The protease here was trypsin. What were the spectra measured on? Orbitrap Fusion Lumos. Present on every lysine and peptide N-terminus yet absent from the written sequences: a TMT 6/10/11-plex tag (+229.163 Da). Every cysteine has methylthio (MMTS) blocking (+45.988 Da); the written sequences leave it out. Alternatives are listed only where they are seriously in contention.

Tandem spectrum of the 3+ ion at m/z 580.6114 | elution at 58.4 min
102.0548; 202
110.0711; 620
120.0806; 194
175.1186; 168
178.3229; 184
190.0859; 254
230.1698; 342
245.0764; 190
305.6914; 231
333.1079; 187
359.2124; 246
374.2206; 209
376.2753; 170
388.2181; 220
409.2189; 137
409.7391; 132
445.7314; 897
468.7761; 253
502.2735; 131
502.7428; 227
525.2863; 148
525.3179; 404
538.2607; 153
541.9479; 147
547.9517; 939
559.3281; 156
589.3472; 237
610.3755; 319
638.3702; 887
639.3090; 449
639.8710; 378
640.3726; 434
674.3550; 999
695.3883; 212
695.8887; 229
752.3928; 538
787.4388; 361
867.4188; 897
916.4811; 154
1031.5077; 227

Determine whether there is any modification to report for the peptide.
Yes, the following: phosphorylation on S3.

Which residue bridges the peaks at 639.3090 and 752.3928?
Difference 113.0838, in line with leucine or isoleucine (L/I) (residue mass 113.0841).

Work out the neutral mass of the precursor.
1738.812 Da = 3 × (m/z − 1.00728).

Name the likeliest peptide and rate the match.
EPS[Phospho]LHDLTEFSR
Probability correct: 99%
Alternative assignments: none close

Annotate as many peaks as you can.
[(102.0548, "E immonium"), (110.0711, "H immonium"), (120.0806, "F immonium"), (175.1186, "y1"), (230.1698, "cleaved tag"), (359.2124, "b1"), (388.2181, "b5-H3PO4++"), (409.2189, "y3"), (445.7314, "b6-H3PO4++"), (502.2735, "b7-H3PO4++"), (502.7428, "y8++"), (525.2863, "b3-H3PO4"), (538.2607, "y4"), (547.9517, "parent-H3PO4+++"), (638.3702, "b4-H3PO4"), (639.3090, "y5"), (752.3928, "y6"), (867.4188, "y7")]

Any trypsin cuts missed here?
None present.

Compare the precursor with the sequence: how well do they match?
Theoretical m/z = 580.6116, thus error = -0.4 ppm.

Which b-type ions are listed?
b1.

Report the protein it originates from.
Fibroblast growth factor 13 (Fgf13, P70377), residues 206 to 217.